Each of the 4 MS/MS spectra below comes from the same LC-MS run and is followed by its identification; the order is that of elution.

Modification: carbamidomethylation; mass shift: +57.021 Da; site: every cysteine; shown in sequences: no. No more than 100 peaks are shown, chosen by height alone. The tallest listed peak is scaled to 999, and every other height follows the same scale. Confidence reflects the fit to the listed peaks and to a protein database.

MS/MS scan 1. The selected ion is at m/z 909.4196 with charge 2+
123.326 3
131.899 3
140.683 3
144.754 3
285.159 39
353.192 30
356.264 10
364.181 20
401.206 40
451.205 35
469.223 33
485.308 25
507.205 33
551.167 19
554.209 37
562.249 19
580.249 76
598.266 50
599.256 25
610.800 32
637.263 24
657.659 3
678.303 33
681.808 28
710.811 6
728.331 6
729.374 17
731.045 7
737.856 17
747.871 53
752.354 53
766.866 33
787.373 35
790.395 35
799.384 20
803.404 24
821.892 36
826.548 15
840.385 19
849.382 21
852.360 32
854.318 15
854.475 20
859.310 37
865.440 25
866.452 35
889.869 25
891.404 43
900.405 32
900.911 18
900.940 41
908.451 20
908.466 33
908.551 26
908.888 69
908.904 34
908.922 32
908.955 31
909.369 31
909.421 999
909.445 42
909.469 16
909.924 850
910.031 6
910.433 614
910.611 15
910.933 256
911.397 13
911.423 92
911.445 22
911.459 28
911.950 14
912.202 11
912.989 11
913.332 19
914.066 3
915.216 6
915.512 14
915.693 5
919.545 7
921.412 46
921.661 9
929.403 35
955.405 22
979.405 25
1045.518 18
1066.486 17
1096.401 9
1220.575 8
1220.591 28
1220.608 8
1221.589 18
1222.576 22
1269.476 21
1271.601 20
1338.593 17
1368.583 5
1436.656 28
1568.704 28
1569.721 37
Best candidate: HIMSEPEEITTMSGQK (highly likely)
Molecular formula: C75H124N20O28S2; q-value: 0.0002; Protein: Cleavage and polyadenylation specificity factor subunit 3 (CPSF3, Q9UKF6); Protein's organism: Homo sapiens
Annotated peaks:
- 752.354: y7
- 865.440: y8
- 1220.575: y11
- 610.800: y11++
- 1436.656: y13
- 469.223: b4
- 598.266: b5
- 1066.486: b9
- 364.181: b3-H2O
- 451.205: b4-H2O
- 580.249: b5-H2O
- 900.405: prec-H2O++
- 909.421: prec++
- 900.911: prec-H2O++ M+1
- 909.924: prec++ M+1
- 910.433: prec++ M+2
- 910.933: prec++ M+3

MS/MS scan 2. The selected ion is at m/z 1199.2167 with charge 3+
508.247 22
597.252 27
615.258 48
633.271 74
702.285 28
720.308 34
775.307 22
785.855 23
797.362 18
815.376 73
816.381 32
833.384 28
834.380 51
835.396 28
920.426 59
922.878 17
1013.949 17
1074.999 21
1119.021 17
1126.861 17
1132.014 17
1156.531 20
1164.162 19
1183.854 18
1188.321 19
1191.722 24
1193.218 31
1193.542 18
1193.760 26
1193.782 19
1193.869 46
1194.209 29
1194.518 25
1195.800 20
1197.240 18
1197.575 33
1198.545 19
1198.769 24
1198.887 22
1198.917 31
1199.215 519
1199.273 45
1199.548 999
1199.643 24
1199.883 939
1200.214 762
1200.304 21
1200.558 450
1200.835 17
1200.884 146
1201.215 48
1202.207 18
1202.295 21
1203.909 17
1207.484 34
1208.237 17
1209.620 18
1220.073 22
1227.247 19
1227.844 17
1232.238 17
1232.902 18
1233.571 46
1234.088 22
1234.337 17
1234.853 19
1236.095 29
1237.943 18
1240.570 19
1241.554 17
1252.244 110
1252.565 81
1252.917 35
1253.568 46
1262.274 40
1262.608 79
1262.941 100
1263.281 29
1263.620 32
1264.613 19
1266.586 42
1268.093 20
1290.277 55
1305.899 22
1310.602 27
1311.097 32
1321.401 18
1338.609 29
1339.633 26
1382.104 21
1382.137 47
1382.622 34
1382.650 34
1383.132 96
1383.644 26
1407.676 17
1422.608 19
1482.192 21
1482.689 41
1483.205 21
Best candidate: TTEETASISGSPAESSCQVEHSSALAVEELGFER (highly likely)
Molecular formula: C148H235N41O61S; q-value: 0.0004; Protein: Ubiquitin carboxyl-terminal hydrolase MINDY-3 (MINDY3, Q9H8M7); Protein's organism: Homo sapiens
Annotated peaks:
- 508.247: y4
- 1266.586: y23++
- 1338.609: y25++
- 1382.137: y26++
- 1482.192: y28++
- 633.271: b6
- 720.308: b7
- 833.384: b8
- 920.426: b9
- 615.258: b6-H2O
- 702.285: b7-H2O
- 815.376: b8-H2O
- 1193.218: prec-H2O+++
- 1199.215: prec+++
- 816.381: b8-H2O M+1
- 1199.548: prec+++ M+1
- 1199.883: prec+++ M+2
- 1200.214: prec+++ M+3
- 1382.650: y26++ M+1
- 1482.689: y28++ M+1

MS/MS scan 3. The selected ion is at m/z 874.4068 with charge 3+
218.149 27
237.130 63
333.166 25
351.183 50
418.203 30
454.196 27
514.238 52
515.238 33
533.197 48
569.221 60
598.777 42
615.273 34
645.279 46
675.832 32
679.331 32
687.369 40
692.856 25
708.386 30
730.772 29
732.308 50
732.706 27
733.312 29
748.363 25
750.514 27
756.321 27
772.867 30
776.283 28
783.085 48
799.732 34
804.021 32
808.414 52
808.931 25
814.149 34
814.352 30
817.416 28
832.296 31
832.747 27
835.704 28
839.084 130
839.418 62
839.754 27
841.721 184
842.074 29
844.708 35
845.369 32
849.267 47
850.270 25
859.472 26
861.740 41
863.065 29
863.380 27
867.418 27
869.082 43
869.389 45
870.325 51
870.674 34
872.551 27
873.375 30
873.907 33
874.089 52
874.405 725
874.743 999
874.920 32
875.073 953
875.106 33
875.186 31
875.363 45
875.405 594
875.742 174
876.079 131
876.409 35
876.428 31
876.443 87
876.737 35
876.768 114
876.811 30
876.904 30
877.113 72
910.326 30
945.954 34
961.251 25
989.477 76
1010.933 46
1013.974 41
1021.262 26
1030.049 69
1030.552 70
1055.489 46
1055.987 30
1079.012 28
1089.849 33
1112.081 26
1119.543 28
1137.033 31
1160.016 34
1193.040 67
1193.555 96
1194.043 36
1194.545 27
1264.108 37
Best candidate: VHNYMSPTFCDHCGSLLWGLVK (highly likely)
Molecular formula: C117H173N31O32S3; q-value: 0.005; Protein: Protein kinase C delta type (PRKCD, Q05655); Protein's organism: Homo sapiens
Annotated peaks:
- 692.856: y12++
- 772.867: y13++
- 1193.040: y20++
- 237.130: b2
- 514.238: b4
- 645.279: b5
- 732.308: b6
- 333.166: b3-H2O
- 874.405: prec+++
- 515.238: b4 M+1
- 733.312: b6 M+1
- 874.743: prec+++ M+1
- 875.073: prec+++ M+2

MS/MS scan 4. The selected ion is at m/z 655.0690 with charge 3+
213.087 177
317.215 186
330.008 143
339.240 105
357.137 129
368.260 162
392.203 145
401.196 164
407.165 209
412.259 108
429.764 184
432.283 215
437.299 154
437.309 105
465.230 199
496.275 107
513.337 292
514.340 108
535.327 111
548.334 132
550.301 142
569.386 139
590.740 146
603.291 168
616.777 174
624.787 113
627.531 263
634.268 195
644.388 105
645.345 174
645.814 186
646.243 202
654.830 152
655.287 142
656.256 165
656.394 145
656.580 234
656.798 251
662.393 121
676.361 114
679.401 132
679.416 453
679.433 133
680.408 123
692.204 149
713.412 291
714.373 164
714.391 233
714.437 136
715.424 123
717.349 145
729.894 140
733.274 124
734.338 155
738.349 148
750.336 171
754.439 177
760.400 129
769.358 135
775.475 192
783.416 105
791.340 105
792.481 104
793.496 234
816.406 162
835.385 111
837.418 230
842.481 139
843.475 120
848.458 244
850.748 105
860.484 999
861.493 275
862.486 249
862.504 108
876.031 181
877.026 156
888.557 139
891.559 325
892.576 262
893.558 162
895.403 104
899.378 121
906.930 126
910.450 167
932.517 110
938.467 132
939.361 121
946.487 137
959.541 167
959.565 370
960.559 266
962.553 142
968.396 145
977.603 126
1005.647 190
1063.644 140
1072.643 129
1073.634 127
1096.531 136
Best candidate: LVPLLLNQLVFAEPVAVK (highly likely)
Molecular formula: C95H159N21O23; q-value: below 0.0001; Protein: Protein-associating with the carboxyl-terminal domain of ezrin (SCYL3, Q8IZE3); Protein's organism: Homo sapiens
Annotated peaks:
- 317.215: y3
- 513.337: y5
- 713.412: y7
- 860.484: y8
- 959.565: y9
- 1072.643: y10
- 876.031: y16++
- 891.559: b8
- 842.481: y8-H2O
- 514.340: y5 M+1
- 861.493: y8 M+1
- 862.504: y8 M+2

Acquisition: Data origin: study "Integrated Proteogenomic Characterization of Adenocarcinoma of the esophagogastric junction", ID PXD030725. organism=Homo sapiens. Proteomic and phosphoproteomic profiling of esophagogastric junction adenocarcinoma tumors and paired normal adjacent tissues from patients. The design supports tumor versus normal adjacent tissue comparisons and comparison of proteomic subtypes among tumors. The sample: material: esophagogastric junction tissue. For digestion, trypsin was used. The instrument used was autoflex.